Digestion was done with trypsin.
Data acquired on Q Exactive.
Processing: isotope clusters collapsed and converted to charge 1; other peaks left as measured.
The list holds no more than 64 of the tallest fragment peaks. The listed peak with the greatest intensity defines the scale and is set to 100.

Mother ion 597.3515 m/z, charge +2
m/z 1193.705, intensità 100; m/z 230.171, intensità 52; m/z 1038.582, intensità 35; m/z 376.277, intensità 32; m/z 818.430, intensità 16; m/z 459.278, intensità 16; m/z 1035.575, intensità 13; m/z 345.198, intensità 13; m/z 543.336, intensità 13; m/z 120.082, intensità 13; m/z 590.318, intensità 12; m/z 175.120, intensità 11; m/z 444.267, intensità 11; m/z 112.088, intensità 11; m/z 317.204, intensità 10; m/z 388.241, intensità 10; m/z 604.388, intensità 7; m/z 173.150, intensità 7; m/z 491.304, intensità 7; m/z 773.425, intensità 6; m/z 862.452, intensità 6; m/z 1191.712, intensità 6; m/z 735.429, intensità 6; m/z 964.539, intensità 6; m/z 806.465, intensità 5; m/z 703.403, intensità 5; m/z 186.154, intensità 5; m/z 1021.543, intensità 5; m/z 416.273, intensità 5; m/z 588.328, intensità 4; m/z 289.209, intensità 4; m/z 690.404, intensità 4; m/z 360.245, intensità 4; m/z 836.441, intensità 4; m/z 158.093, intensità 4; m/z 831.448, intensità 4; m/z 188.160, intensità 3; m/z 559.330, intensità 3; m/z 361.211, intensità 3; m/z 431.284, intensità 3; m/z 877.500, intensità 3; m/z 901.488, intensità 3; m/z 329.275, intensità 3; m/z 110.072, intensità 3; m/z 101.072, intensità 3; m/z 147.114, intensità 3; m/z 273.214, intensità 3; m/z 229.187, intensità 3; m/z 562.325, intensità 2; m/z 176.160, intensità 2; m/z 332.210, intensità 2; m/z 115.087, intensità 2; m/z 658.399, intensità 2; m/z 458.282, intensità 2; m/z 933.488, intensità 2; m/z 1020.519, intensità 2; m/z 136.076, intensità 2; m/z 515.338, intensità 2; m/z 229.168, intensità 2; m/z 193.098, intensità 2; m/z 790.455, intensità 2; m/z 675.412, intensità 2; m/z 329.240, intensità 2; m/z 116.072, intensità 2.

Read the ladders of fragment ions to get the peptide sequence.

Charge 2+ and m/z 597.3515 put the neutral mass of the precursor at 1192.688 Da.

y series, C-terminal end first, starting from the mass of water plus a proton (19.018):
y1 376.277: +357.259 = K(+229.16)
y2 491.304: +115.027 = D
y3 604.388: +113.084 = L/I
y4 735.429: +131.041 = M
y5 806.465: +71.036 = A
y6 877.500: +71.035 = A
The last y ion falls 316.20 short of MH+, which corresponds to S with the terminal +229.16

b series, read from the N-terminus, beginning at a proton (1.007):
b1 317.204: +316.197 = S with the terminal +229.16
b2 388.241: +71.037 = A
b3 459.278: +71.037 = A
b4 590.318: +131.040 = M
b5 703.403: +113.085 = L/I
b6 818.430: +115.027 = D
What remains between the final b ion and the whole peptide (MH+, less water)? 357.26 = K(+229.16)

The match is the peptide (tmt)-SAAMLDK(tmt). Its calculated mass is 1192.689 Da. These steps cannot tell L from I.

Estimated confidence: 0.99
Ions assigned: 1193.705 [parent], 230.171 [intact tag], 376.277 [y1], 818.430 [b6], 459.278 [b3], 590.318 [b4], 317.204 [b1], 388.241 [b2], 604.388 [y3], 491.304 [y2], 735.429 [y4], 806.465 [y5], 703.403 [b5], 289.209 [a1], 360.245 [a2], 431.284 [a3], 877.500 [y6], 562.325 [a4], 675.412 [a5]